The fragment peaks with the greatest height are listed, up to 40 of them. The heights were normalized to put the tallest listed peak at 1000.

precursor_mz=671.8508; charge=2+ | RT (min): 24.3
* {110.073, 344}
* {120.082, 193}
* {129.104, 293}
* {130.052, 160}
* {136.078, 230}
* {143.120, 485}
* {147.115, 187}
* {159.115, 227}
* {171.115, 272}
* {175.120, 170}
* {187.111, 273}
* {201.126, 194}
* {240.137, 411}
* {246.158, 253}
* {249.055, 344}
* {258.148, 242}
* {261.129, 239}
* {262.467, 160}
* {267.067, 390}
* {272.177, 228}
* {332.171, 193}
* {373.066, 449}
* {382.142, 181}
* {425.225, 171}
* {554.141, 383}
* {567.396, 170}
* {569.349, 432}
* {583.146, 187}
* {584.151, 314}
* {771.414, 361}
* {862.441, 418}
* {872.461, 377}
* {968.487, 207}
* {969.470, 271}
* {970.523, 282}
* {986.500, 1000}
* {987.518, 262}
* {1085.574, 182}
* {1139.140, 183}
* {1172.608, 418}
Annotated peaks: 143.12: a2, 159.12: VS-CO internal, 171.12: b2, 175.12: y1, 187.11: VS internal, 240.14: b3-H2O, 258.15: b3, 272.18: y2, 569.35: y5, 771.41: y7, 872.46: y8, 968.49: y9-H2O, 969.47: y9-NH3, 986.50: y9, 1085.57: y10, 1172.61: y11
Best candidate: AVSVNTSDTPVPR
Assignment confidence: near certain, 99%
Error: -1.3 ppm
Share of listed intensity explained: 47%
Cleavages seen: 8 of 12
Protein: GH08712p (Snr1, Q24090)
Location: 94-106
Measured neutral mass: 1341.687 Da
Order taken from the database: A1-V2, S7-D8, T9-V11

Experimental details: The sample was obtained from Drosophila melanogaster. The sample: strain: Schneider 2 (S2) cells; material: cultured cells; medium: Sf-900II serum-free medium. The sample was digested using trypsin.